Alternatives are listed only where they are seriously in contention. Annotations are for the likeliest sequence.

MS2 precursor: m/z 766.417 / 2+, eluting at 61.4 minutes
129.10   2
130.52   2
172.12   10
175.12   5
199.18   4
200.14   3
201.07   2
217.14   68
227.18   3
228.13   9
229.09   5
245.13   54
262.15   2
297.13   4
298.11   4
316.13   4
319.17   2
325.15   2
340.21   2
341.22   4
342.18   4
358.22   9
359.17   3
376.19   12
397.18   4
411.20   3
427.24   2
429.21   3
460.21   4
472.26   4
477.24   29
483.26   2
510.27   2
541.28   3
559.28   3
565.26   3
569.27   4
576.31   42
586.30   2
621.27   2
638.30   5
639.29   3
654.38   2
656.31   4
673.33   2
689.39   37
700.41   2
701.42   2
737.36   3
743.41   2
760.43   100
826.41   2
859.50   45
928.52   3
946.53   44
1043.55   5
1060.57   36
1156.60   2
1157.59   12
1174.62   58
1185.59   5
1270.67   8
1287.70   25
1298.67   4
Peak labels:
760.43 y8
217.14 a2
1174.62 y12
245.13 b2
859.50 y9
946.53 y10
576.31 y6
689.39 y7
1060.57 y11
477.24 y5
1287.70 y13
1157.59 y12-NH3
376.19 y4
358.22 b3
228.13 int. LN
1270.67 b13
1043.55 y11-NH3
229.09 int. NN
175.12 y1
199.18 int. LL-CO
316.13 int. NNS
298.11 int. NNS-H2O
472.26 b4
342.18 int. LNN
460.21 y5-NH3
569.27 b5-NH3
656.31 b6-NH3
341.22 int. LLN
227.18 int. LL
429.21 int. LNNS
200.14 int. LN-CO
928.52 y10-H2O
559.28 y6-NH3
586.30 b5
319.17 y3
826.41 b8-NH3
1156.60 y12-H2O
743.41 y8-NH3
340.21 b3-H2O
262.15 y2
673.33 b6
Leading candidate: MLLNNSVAIVTGGSR, 99%
PTMs: none
Share of listed intensity explained: 90%
Measured neutral mass: 1530.819 Da
Stretches of unproven order: M1-L2

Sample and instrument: The digesting enzyme was trypsin. Instrument used: Orbitrap Exploris 480. Fragmentation used: HCD.